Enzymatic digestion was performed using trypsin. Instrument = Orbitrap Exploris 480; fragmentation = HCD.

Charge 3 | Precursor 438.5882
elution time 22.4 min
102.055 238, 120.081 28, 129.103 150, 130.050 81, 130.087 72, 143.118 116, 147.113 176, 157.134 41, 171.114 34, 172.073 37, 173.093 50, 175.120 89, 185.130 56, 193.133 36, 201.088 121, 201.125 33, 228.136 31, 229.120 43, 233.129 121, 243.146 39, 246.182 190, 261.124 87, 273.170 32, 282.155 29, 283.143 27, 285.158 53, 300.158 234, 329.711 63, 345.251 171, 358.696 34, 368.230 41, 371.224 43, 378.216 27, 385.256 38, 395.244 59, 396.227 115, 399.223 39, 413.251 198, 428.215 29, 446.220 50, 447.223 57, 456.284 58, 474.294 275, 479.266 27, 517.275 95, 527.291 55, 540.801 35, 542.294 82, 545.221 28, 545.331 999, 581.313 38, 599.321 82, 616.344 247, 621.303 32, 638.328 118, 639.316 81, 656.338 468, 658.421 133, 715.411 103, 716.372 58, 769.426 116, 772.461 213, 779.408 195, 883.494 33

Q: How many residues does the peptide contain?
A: Length: 13 residues.

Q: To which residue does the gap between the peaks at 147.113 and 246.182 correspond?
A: The gap amounts to 99.069; the matching residue is valine (V) at residue mass 99.068.

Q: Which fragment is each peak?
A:
545.331: y5
656.338: b7
474.294: y4
102.055: E immonium
300.158: internal GLE
772.461: y8
413.251: b4
246.182: y2
147.113: y1
345.251: y3
129.103: y1-H2O
658.421: y6
201.088: internal AE
638.328: b7-H2O
769.426: b8
143.118: internal GL-CO
396.227: b4-NH3
542.294: b5
599.321: b6
639.316: b7-NH3
130.087: y1-NH3
329.711: y6(2+)
395.244: b4-H2O
456.284: y4-H2O
185.130: internal LA
285.158: internal NGL
173.093: internal AE-CO
229.120: internal EV
157.134: internal LA-CO
399.223: internal AEVV
243.146: b2
385.256: a4
581.313: b6-H2O
172.073: internal NG
171.114: internal GL
883.494: y9-H2O
201.125: internal EV-CO
273.170: y5(2+)
228.136: internal GGL
282.155: b3-H2O
283.143: b3-NH3
378.216: y8-NH3(2+)

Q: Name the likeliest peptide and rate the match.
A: KNGLEGGLAEVVK
Assignment confidence: confident

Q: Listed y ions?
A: y1, y2, y3, y4, y5, y6 and y8.

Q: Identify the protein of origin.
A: cytochrome-c3 hydrogenase (hysB, Q72AS4, Nitratidesulfovibrio vulgaris), residues 213 to 225.

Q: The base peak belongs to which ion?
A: m/z 545.331 corresponds to y5, i.e. the last 5 residues (AEVVK), charge 1+.